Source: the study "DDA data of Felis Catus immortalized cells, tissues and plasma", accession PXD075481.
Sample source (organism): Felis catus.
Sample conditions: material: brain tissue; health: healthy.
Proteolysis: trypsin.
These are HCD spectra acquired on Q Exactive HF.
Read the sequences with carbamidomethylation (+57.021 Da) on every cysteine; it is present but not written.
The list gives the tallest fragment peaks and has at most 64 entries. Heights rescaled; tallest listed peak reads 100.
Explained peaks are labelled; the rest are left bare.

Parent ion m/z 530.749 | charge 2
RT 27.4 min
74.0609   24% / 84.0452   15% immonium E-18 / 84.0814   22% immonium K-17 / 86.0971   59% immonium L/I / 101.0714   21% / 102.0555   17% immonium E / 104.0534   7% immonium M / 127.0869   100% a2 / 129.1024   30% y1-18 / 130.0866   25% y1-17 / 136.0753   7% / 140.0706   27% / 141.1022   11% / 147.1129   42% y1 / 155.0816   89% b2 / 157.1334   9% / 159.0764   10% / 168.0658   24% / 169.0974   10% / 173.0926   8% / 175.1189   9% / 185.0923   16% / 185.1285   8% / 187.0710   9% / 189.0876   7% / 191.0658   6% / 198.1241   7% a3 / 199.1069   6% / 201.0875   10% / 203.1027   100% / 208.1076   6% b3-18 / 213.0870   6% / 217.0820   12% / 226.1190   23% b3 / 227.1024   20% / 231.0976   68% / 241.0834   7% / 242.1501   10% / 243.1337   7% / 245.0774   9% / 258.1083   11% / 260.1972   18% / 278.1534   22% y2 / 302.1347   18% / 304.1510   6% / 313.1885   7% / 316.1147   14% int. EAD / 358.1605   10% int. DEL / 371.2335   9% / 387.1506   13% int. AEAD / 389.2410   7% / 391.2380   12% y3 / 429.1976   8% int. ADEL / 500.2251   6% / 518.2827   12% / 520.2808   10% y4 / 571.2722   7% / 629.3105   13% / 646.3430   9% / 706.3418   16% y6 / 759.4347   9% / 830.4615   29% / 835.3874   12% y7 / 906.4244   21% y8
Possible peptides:
  GPAEADELMK (confident, 99%)
Modifications: none | Formula: C44H73N11O17S | Explained intensity: 48% | Backbone bonds with an ion: 7 of 9 | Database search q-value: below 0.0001 | Protein match: Glucose-6-phosphate 1-dehydrogenase (G6PD, A0ABI7VT67) | Protein positions: 528-537 | Organism: Felis catus
Probably mixed in: TEALQEELK, charge 2, m/z 530.78; its peaks: b2 = 231.0976; y2 = 260.1972; b3 = 302.1347; y3 = 389.2410; y4 = 518.2827; y5 = 646.3430; y7 = 830.4615